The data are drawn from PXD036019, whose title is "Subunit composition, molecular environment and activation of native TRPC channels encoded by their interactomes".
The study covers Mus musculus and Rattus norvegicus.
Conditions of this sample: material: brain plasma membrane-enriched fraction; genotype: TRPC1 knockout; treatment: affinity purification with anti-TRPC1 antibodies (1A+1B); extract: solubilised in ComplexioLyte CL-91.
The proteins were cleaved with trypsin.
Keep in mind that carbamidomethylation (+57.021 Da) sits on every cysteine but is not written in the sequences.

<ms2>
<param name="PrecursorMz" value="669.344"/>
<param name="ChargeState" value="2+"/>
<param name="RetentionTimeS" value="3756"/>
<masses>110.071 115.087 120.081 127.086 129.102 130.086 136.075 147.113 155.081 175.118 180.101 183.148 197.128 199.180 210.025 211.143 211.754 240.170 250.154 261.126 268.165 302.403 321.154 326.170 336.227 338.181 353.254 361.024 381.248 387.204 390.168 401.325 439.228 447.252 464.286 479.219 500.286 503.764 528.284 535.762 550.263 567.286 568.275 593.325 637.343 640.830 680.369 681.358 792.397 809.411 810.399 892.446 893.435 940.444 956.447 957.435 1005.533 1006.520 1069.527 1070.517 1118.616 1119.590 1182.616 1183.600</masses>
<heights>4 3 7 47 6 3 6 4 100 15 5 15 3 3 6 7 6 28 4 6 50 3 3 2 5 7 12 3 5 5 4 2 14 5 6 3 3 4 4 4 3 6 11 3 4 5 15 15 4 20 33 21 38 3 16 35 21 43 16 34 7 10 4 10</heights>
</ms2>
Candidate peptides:
1. GPILM[Oxidation]ELQ[Deamidated]TYR, 95%
Calculated monoisotopic mass: 1336.6697 Da
Matched intensity: 74%
Backbone bonds with an ion: 10 of 10
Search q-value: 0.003
Annotation:
m/z 175.118: y1
m/z 338.181: y2
m/z 439.228: y3
m/z 568.275: y4
m/z 681.358: y5
m/z 810.399: y6
m/z 957.435: y7
m/z 479.219: y7^2
m/z 1070.517: y8
m/z 535.762: y8^2
m/z 1183.600: y9
m/z 640.830: y10^2
m/z 155.081: b2
m/z 268.165: b3
m/z 381.248: b4
m/z 528.284: b5
m/z 321.154: y2-17
m/z 550.263: y4-18
m/z 893.435: y7-64
m/z 1006.520: y8-64
m/z 503.764: y8-64^2
m/z 1119.590: y9-64
m/z 250.154: b3-18
m/z 464.286: b5-64
m/z 593.325: b6-64
m/z 127.086: a2
m/z 240.170: a3
m/z 353.254: a4
m/z 500.286: a5
m/z 637.343: p-64^2
m/z 183.148: int(PI-28)
m/z 211.143: int(PI)
m/z 261.126: int(LM[Oxidation])
m/z 390.168: int(LM[Oxidation]E)
m/z 136.075: immonium Y